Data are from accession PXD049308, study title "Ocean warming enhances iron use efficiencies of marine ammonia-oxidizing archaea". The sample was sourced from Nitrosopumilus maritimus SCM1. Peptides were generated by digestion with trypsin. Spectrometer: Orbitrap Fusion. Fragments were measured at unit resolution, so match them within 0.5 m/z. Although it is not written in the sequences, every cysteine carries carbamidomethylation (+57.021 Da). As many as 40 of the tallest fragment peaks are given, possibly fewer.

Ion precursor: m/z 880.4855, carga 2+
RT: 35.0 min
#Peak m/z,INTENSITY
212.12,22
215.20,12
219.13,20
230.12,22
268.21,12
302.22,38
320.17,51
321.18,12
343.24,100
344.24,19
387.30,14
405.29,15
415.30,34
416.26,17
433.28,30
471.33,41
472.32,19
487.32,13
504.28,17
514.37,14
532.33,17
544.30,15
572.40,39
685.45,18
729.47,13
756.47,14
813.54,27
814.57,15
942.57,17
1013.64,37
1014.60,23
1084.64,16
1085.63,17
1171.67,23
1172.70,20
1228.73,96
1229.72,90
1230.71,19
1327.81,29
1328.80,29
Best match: FATLVGSAAEGAITKPNL (0.99)
Modified residues: none; Precursor error: +2.8 ppm; Bond coverage: 14 of 17; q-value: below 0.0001; Protein match: Dihydroxy-acid dehydratase (ilvD, A9A271); Position in protein: 541-558; Precursor neutral mass: 1758.956 Da
Assignments: {"b2+": 219.13, "b3-H2O+": 302.22, "b3+": 320.17, "y3+": 343.24, "a4+": 405.29, "b4-H2O+": 415.30, "b4+": 433.28, "y4+": 471.33, "a5+": 504.28, "b5-H2O+": 514.37, "b5+": 532.33, "y5+": 572.40, "y6+": 685.45, "b8-H2O+": 729.47, "y7+": 756.47, "y8+": 813.54, "y8+ 13C": 814.57, "y9+": 942.57, "y10+": 1013.64, "y10+ 13C": 1014.60, "y11+": 1084.64, "y12+": 1171.67, "y12+ 13C": 1172.70, "y13+": 1228.73, "y13+ 13C": 1229.72, "y14+": 1327.81, "y14+ 13C": 1328.80}